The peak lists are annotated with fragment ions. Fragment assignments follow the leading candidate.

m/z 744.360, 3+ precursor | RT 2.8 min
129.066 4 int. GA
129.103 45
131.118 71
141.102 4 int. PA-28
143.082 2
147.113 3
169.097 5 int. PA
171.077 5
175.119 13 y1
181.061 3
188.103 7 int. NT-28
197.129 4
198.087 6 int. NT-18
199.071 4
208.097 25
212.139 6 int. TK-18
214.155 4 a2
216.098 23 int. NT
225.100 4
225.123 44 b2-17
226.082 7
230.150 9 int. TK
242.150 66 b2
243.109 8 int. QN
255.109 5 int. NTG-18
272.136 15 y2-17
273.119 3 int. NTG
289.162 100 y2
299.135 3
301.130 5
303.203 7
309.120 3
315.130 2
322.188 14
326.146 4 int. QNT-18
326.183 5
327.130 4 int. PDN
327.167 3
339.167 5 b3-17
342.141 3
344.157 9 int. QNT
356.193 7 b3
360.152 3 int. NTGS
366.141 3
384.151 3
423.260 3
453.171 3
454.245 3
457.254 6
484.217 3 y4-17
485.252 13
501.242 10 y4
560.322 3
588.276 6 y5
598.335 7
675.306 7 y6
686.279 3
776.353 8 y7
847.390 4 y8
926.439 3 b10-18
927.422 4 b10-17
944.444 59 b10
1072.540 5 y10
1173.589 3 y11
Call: LQNTGSSQGANTKPATSSPDNR
Estimated confidence: confident, 99%
Mods: none
Cleavages seen: 12 of 21
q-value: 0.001
From protein: Negative regulator of flagellin synthesis (flgM, A0AAW7I6G3)
Observed mass: 2230.058 Da
Residues whose order the peaks leave open: L1-Q2, T4-A10, K13-P14, P19-D20

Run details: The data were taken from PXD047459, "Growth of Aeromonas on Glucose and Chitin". The study's record names Aeromonas bestiarum and Aeromonas rivuli. Conditions of this sample: strain: DSM 13956; material: culture supernatant (secretome); medium: M9 minimal medium with amorphous chitin 0.5 g/L. Protein digestion was performed with trypsin. The mass spectrometer used was Q Exactive HF, with HCD as the fragmentation method.